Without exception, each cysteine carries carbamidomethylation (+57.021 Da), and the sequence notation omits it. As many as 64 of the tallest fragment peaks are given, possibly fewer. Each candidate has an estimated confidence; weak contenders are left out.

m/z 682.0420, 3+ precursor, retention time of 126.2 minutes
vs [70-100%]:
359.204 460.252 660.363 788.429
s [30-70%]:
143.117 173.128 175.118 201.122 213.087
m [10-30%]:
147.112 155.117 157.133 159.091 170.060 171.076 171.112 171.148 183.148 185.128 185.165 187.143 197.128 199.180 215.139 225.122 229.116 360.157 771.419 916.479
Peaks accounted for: 359.204: y3, 660.363: y6, 788.429: y7, 460.252: y4, 175.118: y1, 201.122: b2, 173.128: a2, 213.087: PD internal, 143.117: LG-CO internal, 916.479: y8, 197.128: TL-H2O internal, 215.139: TL internal, 360.157: PDF internal, 187.143: TL-CO internal, 171.112: LG internal
Proposed peptide: VTPDFATLLGLQQSLTPSR (0.90)
Monoisotopic mass: 2043.1001 Da
Precursor mass error: +2.0 ppm
Matched intensity: 76%
From protein: Fe-S metabolism associated domain-containing protein (LOC100779254, I1KI20)
Protein positions: 185-203
Taxon: Glycine max
Observed mass: 2043.104 Da
Order not shown by the fragments: V1-T2, P3-L11, S14-L15, P17-S18

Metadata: The sample analysed here came from Glycine max. The sample: material: leaf; setting: growth chamber, vermiculite; time: 28 days after planting. For digestion, trypsin was used. The peptides were measured on Q Exactive HF.